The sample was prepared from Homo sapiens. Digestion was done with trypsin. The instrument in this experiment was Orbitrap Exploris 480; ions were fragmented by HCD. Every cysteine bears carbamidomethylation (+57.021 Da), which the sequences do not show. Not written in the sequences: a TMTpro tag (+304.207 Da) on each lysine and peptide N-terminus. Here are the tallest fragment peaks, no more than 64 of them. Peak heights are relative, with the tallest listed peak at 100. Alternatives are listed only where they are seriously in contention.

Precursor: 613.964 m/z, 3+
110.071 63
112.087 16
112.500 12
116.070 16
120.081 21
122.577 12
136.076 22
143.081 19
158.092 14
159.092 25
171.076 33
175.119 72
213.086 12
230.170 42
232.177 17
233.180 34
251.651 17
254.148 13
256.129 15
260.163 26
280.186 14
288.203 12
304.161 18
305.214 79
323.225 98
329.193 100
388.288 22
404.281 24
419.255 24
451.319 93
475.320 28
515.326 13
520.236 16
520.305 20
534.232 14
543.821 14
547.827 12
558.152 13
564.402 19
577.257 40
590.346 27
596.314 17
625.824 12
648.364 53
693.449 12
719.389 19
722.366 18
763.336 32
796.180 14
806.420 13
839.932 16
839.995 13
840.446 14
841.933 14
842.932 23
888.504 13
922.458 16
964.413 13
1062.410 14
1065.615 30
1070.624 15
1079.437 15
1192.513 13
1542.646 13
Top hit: NTQIDNSWGSEER (99%)
Modifications: only the fixed ones
Elemental formula: C70[13C]7H119N21[15N]2O29
Calculated monoisotopic mass: 1838.8720 Da
Share of listed intensity explained: 29%
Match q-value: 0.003
From protein: Galectin-9 (LGALS9, O00182)
Taxon: Homo sapiens
Observed mass: 1838.870 Da
Stretches of unproven order: N6-S7, S10-E11
Annotation: y1 175.119, y2 304.161, y4 520.236, y5 577.257, y6 763.336, y8 964.413, y9 1079.437, y10 1192.513, b1 419.255, b2 520.305, b3 648.364, y1-NH3 158.092, y9-NH3 1062.410, R-NH3 immonium 112.087, W immonium 159.092, whole tag 305.214